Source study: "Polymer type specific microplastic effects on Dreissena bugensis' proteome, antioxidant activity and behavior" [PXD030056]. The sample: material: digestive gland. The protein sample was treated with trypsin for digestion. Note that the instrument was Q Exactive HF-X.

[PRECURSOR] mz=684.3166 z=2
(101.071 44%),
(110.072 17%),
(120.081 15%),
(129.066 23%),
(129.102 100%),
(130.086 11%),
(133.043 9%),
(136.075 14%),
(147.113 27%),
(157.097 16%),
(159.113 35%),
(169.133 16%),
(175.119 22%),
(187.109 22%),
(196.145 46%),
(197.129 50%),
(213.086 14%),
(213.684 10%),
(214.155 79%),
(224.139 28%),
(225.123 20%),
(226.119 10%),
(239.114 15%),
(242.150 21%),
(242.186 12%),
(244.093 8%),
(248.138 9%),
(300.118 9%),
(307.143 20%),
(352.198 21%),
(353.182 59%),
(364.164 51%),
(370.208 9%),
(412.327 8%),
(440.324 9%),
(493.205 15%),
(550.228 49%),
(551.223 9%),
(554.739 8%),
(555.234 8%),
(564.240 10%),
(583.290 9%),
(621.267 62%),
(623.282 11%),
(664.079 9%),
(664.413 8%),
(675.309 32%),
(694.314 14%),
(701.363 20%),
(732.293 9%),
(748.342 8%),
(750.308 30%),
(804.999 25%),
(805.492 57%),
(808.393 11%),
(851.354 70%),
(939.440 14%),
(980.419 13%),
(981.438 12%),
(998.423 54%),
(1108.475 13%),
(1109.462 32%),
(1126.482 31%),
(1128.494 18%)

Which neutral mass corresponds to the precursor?
Neutral mass = 2 × (m/z − 1.00728) = 1366.619 Da.

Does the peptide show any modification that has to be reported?
No modification to report.

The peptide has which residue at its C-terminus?
Lysine [K].

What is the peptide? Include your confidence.
1) QIQFTEAGDQCK 0.99

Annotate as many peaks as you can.
129.10 = y1-H2O, 214.16 = a2, 851.35 = y8, 621.27 = y6, 353.18 = b3-NH3, 998.42 = y9, 550.23 = y5, 101.07 = a1, 675.31 = precursor-H2O++, 1109.46 = y10-NH3, 1126.48 = y10, 750.31 = y7, 224.14 = b2-H2O, 147.11 = y1, 129.07 = AG internal, 352.20 = b3-H2O, 242.15 = b2, 225.12 = b2-NH3, 120.08 = imm. F, 493.21 = y4, 980.42 = y9-H2O, 1108.48 = y10-H2O, 130.09 = y1-NH3, 370.21 = b3, 732.29 = y7-H2O, 555.23 = y10-NH3++, 554.74 = y10-H2O++, 244.09 = DQ internal

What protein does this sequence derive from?
Adenylate kinase (DPMN_015309, A0A9D4NCE4, Dreissena polymorpha), residues 354 to 365.

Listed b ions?
b2 and b3.